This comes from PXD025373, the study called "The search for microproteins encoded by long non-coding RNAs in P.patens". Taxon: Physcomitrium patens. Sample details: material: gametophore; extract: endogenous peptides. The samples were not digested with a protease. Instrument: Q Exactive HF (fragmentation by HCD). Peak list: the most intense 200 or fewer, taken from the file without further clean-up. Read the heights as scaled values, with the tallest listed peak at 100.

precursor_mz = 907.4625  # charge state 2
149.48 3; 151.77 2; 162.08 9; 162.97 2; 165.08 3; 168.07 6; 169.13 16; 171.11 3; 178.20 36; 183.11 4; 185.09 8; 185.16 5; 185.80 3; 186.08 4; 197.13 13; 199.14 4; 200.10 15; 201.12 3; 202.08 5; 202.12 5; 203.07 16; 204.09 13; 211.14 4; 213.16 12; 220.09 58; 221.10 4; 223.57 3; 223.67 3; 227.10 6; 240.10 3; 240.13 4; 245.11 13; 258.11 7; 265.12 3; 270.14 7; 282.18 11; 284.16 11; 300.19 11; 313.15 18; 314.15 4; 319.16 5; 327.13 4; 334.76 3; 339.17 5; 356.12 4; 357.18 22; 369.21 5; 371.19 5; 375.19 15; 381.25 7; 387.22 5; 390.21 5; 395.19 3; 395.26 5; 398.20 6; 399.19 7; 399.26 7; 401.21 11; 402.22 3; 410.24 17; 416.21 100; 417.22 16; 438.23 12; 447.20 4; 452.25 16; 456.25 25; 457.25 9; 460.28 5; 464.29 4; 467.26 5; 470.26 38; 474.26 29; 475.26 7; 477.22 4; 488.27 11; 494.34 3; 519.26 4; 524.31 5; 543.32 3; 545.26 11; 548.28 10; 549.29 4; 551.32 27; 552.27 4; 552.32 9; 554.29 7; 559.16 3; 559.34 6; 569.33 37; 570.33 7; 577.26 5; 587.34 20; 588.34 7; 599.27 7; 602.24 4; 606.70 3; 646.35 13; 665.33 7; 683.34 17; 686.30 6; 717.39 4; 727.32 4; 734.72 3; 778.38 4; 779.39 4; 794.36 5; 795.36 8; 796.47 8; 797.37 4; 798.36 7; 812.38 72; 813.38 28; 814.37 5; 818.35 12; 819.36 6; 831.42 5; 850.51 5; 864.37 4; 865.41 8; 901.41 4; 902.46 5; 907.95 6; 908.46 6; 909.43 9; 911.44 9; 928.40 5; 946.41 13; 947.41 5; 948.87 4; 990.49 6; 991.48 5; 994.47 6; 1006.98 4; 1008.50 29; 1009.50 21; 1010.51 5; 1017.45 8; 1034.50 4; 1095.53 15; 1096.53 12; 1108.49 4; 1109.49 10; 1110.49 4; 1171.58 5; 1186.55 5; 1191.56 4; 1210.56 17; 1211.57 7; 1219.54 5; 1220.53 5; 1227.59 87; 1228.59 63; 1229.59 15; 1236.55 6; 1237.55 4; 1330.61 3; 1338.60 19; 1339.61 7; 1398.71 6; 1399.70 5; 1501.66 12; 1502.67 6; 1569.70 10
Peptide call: VISSTVPLAQGSEEPVSN (very high, 99%)
Modified residues: none | Calculated monoisotopic mass: 1812.9105 Da | Precursor mass error: -0.0 ppm | Intensity explained: 42% | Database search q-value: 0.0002 | Source protein: Rubredoxin-like domain-containing protein (LOC112279162, A9RGA3) | Location: 87-104 | Observed mass: 1812.910 Da | Residues whose order the peaks leave open: V1-I2, P7-L8, G11-E13, S17-N18
Fragment matches: 185.16 -> a2, 202.08 -> y2-H2O, 203.07 -> y2-NH3, 213.16 -> b2, 220.09 -> y2, 221.10 -> y2 13C, 282.18 -> b3-H2O, 284.16 -> int PVS, 300.19 -> b3, 319.16 -> y3, 369.21 -> b4-H2O, 375.19 -> int SSTV, 381.25 -> int VPLA, 387.22 -> b4, 398.20 -> y4-H2O, 399.19 -> y4-NH3, 410.24 -> int PLAQ, 416.21 -> y4, 417.22 -> y4 13C, 460.28 -> a5, 467.26 -> int PLAQG, 470.26 -> b5-H2O, 488.27 -> b5, 545.26 -> y5, 554.29 -> int PLAQGS, 559.34 -> a6, 569.33 -> b6-H2O, 570.33 -> b6-H2O 13C, 587.34 -> b6, 588.34 -> b6 13C, 818.35 -> y8, 819.36 -> y8 13C, 850.51 -> b9-H2O, 928.40 -> y9-H2O, 946.41 -> y9, 947.41 -> y9 13C, 1017.45 -> y10, 1210.56 -> y12-NH3, 1211.57 -> y12-NH3 13C, 1227.59 -> y12, 1228.59 -> y12 13C, 1229.59 -> y12 13C2, 1398.71 -> b14